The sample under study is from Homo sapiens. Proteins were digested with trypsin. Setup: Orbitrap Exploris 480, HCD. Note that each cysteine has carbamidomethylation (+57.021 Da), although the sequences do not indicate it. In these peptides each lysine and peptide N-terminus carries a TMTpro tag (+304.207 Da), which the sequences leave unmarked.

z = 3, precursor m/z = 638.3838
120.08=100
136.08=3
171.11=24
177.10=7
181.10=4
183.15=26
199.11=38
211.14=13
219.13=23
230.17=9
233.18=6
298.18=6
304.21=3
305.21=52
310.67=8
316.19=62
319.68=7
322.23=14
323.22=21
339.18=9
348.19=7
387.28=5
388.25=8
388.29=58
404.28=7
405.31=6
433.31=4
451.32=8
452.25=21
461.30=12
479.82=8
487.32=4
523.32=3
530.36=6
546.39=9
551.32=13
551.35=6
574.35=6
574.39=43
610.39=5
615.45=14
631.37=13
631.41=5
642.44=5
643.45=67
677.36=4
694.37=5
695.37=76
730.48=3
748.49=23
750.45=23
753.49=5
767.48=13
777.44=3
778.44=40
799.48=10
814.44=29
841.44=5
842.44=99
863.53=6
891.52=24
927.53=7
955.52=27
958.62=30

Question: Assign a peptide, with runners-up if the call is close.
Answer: M(ox)VSGFIPLKPTV [almost certain]

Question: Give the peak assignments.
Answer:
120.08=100 immonium F
136.08=3 ?
171.11=24 PT-CO internal
177.10=7 ?
181.10=4 PT-H2O internal
183.15=26 IP-CO internal
199.11=38 PT internal
211.14=13 IP internal
219.13=23 y2
230.17=9 ?
233.18=6 ?
298.18=6 y3-H2O
304.21=3 ?
305.21=52 cleaved tag
310.67=8 ?
316.19=62 y3
319.68=7 ?
322.23=14 ?
323.22=21 ?
339.18=9 ?
348.19=7 ?
387.28=5 ?
388.25=8 ?
388.29=58 ?
404.28=7 ?
405.31=6 ?
433.31=4 ?
451.32=8 ?
452.25=21 b1
461.30=12 ?
479.82=8 y6^2+
487.32=4 b2-CH4SO
523.32=3 a2
530.36=6 KP internal
546.39=9 LK internal
551.32=13 b2
551.35=6 ?
574.35=6 b3-CH4SO
574.39=43 ?
610.39=5 ?
615.45=14 ?
631.37=13 b4-CH4SO
631.41=5 KPT internal
642.44=5 ?
643.45=67 PLK internal
677.36=4 b4-H2O
694.37=5 ?
695.37=76 b4
730.48=3 y4-H2O
748.49=23 y4
750.45=23 ?
753.49=5 ?
767.48=13 ?
777.44=3 ?
778.44=40 b5-CH4SO
799.48=10 b9^2+
814.44=29 a5
841.44=5 ?
842.44=99 b5
863.53=6 ?
891.52=24 b6-CH4SO
927.53=7 a6
955.52=27 b6
958.62=30 y6

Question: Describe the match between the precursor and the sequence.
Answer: The error is -3.0 ppm relative to the theoretical m/z of 638.3857.

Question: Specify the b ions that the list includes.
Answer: b1, b2, b4, b5, b6 and b9.

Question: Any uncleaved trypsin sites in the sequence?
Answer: Zero.